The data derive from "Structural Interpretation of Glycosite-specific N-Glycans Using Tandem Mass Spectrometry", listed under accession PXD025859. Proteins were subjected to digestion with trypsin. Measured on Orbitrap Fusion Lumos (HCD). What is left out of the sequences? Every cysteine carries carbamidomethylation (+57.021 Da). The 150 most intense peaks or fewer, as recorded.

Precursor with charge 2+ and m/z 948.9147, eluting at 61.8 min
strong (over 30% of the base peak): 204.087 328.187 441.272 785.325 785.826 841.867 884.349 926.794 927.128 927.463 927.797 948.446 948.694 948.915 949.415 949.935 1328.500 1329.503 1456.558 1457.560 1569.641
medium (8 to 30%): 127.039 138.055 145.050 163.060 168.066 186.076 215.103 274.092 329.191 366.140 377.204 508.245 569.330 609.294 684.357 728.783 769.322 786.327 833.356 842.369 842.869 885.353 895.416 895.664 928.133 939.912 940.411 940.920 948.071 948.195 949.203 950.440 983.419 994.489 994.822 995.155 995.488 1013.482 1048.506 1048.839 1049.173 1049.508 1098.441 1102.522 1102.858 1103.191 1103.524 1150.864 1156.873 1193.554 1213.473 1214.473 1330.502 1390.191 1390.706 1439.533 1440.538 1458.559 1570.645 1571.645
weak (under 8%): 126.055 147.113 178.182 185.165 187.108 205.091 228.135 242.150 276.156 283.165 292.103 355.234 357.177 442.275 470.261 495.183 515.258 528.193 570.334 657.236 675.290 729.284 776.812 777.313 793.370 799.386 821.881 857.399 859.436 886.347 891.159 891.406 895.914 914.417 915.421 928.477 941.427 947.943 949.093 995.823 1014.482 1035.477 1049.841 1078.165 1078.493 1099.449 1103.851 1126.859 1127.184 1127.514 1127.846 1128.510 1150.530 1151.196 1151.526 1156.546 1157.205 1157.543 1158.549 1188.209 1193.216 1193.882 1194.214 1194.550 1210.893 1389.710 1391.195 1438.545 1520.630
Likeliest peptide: DVILQDDDVDCTMTEK
P(correct): 99%
Alternatives: nothing close
Modifications: only the fixed ones
Molecular formula: C76H125N19O33S2
Monoisotopic mass: 1895.8129 Da
Mass error: +1.0 ppm
Matched intensity: 50%
Order taken from the database: none
Fragment matches:
mz,ion
147.113,y1
187.108,a2
215.103,b2
242.150,int. LQ
276.156,y2
328.187,b3
329.191,b3 13C
355.234,int. ILQ
357.177,int. LQD
377.204,y3
441.272,b4
442.275,b4 13C
470.261,int. ILQD
508.245,y4
569.330,b5
570.334,b5 13C
609.294,y5
684.357,b6
728.783,y12(2+)
729.284,y12(2+) 13C
769.322,y6
776.812,y13-NH3(2+)
777.313,y13-NH3(2+) 13C
785.325,y13(2+)
785.826,y13(2+) 13C
786.327,y13(2+) 13C2
799.386,b7
833.356,y14-NH3(2+)
841.867,y14(2+)
842.369,y14(2+) 13C
842.869,y14(2+) 13C2
884.349,y7
885.353,y7 13C
891.406,y15(2+)
914.417,b8
915.421,b8 13C
939.912,precursor-H2O(2+)
940.411,precursor-H2O(2+) 13C
940.920,precursor-H2O(2+) 13C2
941.427,precursor-H2O(2+) 13C3
948.915,precursor(2+)
949.415,precursor(2+) 13C
983.419,y8
1013.482,b9
1014.482,b9 13C
1098.441,y9
1099.449,y9 13C
1213.473,y10
1214.473,y10 13C
1328.500,y11
1329.503,y11 13C
1330.502,y11 13C2
1438.545,y12-H2O
1439.533,y12-NH3
1440.538,y12-NH3 13C
1456.558,y12
1457.560,y12 13C
1458.559,y12 13C2
1520.630,b13
1569.641,y13
1570.645,y13 13C
1571.645,y13 13C2